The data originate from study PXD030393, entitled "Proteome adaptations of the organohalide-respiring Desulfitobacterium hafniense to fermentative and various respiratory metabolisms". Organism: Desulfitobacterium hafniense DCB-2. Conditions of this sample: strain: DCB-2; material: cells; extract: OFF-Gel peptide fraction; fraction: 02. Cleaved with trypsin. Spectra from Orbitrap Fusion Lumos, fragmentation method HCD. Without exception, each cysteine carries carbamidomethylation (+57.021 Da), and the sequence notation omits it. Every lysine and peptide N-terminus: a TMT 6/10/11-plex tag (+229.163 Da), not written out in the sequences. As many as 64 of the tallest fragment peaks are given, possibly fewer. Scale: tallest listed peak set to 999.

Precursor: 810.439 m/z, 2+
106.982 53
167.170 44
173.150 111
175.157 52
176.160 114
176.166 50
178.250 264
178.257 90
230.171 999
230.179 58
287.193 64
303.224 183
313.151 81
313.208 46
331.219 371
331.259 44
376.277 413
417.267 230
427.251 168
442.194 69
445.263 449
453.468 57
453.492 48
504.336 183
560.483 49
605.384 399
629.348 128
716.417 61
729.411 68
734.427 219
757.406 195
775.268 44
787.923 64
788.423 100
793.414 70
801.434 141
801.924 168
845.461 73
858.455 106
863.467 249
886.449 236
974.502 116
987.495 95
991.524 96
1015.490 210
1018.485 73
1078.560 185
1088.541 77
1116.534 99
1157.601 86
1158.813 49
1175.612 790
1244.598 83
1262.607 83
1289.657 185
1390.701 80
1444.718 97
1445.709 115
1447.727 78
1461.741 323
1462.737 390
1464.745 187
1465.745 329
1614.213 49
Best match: TNPSQEETQK
Confidence: 99%
Lower-ranked matches: n/a
Molecular formula: C62[13C]8H116N16[15N]2O25
Intensity explained: 69%
Bonds covered: 9 of 9
Protein: Cobalamin B12-binding domain protein (Dhaf_1835, B8FQI7)
Protein positions: 29-38
Explained peaks:
106.982 53 n/a
167.170 44 n/a
173.150 111 n/a
175.157 52 n/a
176.160 114 n/a
176.166 50 n/a
178.250 264 n/a
178.257 90 n/a
230.171 999 intact tag
230.179 58 n/a
287.193 64 n/a
303.224 183 a1
313.151 81 int PSQ
313.208 46 n/a
331.219 371 b1
331.259 44 n/a
376.277 413 y1
417.267 230 a2
427.251 168 b2-H2O
442.194 69 int PSQE
445.263 449 b2
453.468 57 n/a
453.492 48 n/a
504.336 183 y2
560.483 49 n/a
605.384 399 y3
629.348 128 b4
716.417 61 y4-H2O
729.411 68 a5
734.427 219 y4
757.406 195 b5
775.268 44 n/a
787.923 64 n/a
788.423 100 n/a
793.414 70 n/a
801.434 141 precursor-H2O 2+
801.924 168 precursor-NH3 2+
845.461 73 y5-H2O
858.455 106 a6
863.467 249 y5
886.449 236 b6
974.502 116 y6-NH3
987.495 95 a7
991.524 96 y6
1015.490 210 b7
1018.485 73 n/a
1078.560 185 y7
1088.541 77 a8
1116.534 99 b8
1157.601 86 y8-H2O
1158.813 49 n/a
1175.612 790 y8
1244.598 83 b9
1262.607 83 n/a
1289.657 185 y9
1390.701 80 n/a
1444.718 97 n/a
1445.709 115 n/a
1447.727 78 n/a
1461.741 323 n/a
1462.737 390 n/a
1464.745 187 n/a
1465.745 329 n/a
1614.213 49 n/a